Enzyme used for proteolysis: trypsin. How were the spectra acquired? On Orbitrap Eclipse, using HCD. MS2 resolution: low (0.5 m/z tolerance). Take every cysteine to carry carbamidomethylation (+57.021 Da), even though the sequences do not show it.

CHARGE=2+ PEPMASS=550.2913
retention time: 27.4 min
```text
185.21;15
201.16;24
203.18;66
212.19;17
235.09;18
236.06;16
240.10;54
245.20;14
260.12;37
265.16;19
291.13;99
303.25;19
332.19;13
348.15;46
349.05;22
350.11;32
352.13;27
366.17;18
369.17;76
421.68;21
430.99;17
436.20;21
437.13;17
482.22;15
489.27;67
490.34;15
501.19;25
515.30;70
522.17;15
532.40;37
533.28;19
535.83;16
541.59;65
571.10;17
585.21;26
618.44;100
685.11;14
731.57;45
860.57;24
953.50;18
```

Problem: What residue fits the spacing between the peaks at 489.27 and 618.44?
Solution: Delta = 129.17; match: glutamate (E) (residue mass 129.04).

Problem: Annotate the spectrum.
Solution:
- 303.25: y2
- 489.27: y4
- 245.20: y4 2+
- 618.44: y5
- 731.57: y6
- 366.17: y6 2+
- 860.57: y7
- 430.99: y7 2+
- 240.10: b2
- 369.17: b3
- 482.22: b4
- 953.50: b8
- 352.13: b3-NH3
- 212.19: a2
- 541.59: prec-H2O 2+
- 490.34: y4 isotope

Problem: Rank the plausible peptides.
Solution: (-17.03)-QQELESVRK
Assignment confidence: 99%
Competing matches: none

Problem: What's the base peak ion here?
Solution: The ion at m/z 618.44 is y5, corresponding to the last 5 residues (ESVRK), charge 1+.

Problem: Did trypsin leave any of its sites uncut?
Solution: Number missed: 1, directly after R8.